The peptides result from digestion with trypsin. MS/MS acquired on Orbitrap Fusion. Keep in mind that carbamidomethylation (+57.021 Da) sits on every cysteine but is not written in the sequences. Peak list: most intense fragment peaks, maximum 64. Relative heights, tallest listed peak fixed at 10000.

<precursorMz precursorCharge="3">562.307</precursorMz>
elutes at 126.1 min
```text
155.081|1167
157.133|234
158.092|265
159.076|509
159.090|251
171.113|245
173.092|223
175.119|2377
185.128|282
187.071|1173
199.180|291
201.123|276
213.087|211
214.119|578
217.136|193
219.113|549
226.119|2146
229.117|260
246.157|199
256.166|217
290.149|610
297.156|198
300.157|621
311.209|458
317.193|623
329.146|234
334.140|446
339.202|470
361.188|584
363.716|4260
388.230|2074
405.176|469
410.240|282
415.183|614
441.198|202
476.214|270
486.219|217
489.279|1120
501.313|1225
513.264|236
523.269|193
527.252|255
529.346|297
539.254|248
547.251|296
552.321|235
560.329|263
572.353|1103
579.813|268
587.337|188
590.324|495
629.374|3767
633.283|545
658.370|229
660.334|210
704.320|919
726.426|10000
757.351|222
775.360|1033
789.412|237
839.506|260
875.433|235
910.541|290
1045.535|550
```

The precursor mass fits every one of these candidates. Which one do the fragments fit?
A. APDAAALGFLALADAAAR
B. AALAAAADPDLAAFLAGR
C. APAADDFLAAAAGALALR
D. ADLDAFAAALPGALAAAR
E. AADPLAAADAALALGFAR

Answer: D

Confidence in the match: 0.99
Fragment matches:
| m/z | ion |
|---|---|
| 155.081 | internal-PG |
| 157.133 | internal-AL-CO |
| 158.092 | y1-NH3 |
| 159.076 | a2 |
| 175.119 | y1 |
| 185.128 | internal-AL |
| 187.071 | b2 |
| 201.123 | internal-DL-CO |
| 214.119 | internal-AAA |
| 219.113 | internal-AF |
| 226.119 | internal-PGA |
| 229.117 | internal-DL |
| 246.157 | y2 |
| 256.166 | internal-AAL |
| 290.149 | internal-AFA |
| 300.157 | b3 |
| 317.193 | y3 |
| 334.140 | internal-DAF |
| 339.202 | internal-ALPG |
| 361.188 | internal-AFAA |
| 363.716 | y8²⁺ |
| 388.230 | y4 |
| 405.176 | internal-DAFA |
| 410.240 | internal-PGALA |
| 415.183 | b4 |
| 486.219 | b5 |
| 501.313 | y5 |
| 572.353 | y6 |
| 629.374 | y7 |
| 633.283 | b6 |
| 704.320 | b7 |
| 726.426 | y8 |
| 757.351 | b8-H2O |
| 775.360 | b8 |
| 839.506 | y9 |
| 910.541 | y10 |